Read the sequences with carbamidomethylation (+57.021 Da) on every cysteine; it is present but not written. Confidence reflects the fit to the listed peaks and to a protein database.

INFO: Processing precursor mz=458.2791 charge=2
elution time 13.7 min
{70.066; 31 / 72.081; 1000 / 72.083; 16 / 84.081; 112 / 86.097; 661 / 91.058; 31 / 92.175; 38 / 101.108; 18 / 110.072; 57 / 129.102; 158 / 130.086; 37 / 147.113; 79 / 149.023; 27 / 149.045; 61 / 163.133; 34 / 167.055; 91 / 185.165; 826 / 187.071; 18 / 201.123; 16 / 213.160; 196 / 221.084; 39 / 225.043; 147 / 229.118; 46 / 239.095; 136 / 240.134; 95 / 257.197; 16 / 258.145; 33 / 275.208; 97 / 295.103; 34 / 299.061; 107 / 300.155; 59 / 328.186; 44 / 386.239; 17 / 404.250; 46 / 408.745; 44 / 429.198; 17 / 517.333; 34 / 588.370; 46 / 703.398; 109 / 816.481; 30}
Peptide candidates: {"VLDAIEKK": "confident"}
Chemical formula: C41H74N10O13
Intensity explained: 82%
Backbone bonds with an ion: 7 of 7
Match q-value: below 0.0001
Protein's organism: Aliivibrio salmonicida
Precursor neutral mass: 914.544 Da
Order not fixed by the main ion series: none
Matched peaks:
| m/z | ion |
|---|---|
| 72.081 | immonium V |
| 185.165 | a2 |
| 86.097 | immonium L/I |
| 213.160 | b2 |
| 129.102 | y1-H2O |
| 84.081 | immonium K-NH3 |
| 703.398 | y6 |
| 275.208 | y2 |
| 240.134 | internal EK-H2O |
| 147.113 | y1 |
| 300.155 | internal LDA |
| 229.118 | internal LD |
| 588.370 | y5 |
| 404.250 | y3 |
| 408.745 | y7^2 |
| 328.186 | b3 |
| 130.086 | y1-NH3 |
| 517.333 | y4 |
| 258.145 | internal EK |
| 816.481 | y7 |
| 101.108 | immonium K |
| 187.071 | internal DA |
| 429.198 | internal DAIE |
| 386.239 | y3-H2O |
| 201.123 | internal LD-CO |
| 257.197 | y2-H2O |

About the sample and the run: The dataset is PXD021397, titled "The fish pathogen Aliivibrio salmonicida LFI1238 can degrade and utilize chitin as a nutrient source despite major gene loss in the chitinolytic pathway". The sample is from Aliivibrio salmonicida LFI1238. Conditions of this sample: strain: LFI1238; medium: minimal medium with 1% beta-chitin as sole carbon source; time: mid-exponential phase. The digestion used trypsin. Spectra were recorded on Q Exactive using HCD fragmentation.